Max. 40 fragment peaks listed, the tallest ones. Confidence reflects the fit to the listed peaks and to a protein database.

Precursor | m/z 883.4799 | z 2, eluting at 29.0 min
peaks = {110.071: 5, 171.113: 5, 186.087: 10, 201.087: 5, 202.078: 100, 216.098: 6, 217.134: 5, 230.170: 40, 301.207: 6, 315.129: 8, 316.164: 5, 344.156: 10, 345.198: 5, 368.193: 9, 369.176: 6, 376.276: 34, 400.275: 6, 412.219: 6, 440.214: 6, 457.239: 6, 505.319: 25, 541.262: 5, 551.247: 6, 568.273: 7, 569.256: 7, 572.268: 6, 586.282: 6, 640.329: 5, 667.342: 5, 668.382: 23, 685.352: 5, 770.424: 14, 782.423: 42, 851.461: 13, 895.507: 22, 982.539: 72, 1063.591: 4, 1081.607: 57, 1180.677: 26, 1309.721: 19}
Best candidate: LGTNAEVVSLNYEK(tmt) 99%
Chemical formula: C75[13C]4H129N18[15N]O26 | Calculated monoisotopic mass: 1764.9461 Da | Mass error: -0.5 ppm
Fragment matches: 171.113 = b(2) | 186.087 = int. NA | 201.087 = int. AE | 216.098 = int. TN | 230.170 = tag ion | 315.129 = int. NAE | 344.156 = int. GTNA | 368.193 = b(4)-H2O | 369.176 = b(4)-NH3 | 376.276 = y(1) | 440.214 = b(5)-NH3 | 457.239 = b(5) | 505.319 = y(2) | 568.273 = b(6)-H2O | 569.256 = b(6)-NH3 | 586.282 = b(6) | 667.342 = b(7)-H2O | 668.382 = y(3) | 685.352 = b(7) | 782.423 = y(4) | 895.507 = y(5) | 982.539 = y(6) | 1063.591 = y(7)-H2O | 1081.607 = y(7) | 1180.677 = y(8) | 1309.721 = y(9)

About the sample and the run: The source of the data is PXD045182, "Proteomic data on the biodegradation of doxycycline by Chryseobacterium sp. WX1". Taxon: Chryseobacterium sp. P567. Experimental condition: strain: WX1; material: cells; time: 24 h; medium: doxycycline degradation medium. The proteins had been digested by trypsin. The instrument was Orbitrap Exploris 480, and the fragmentation method was HCD.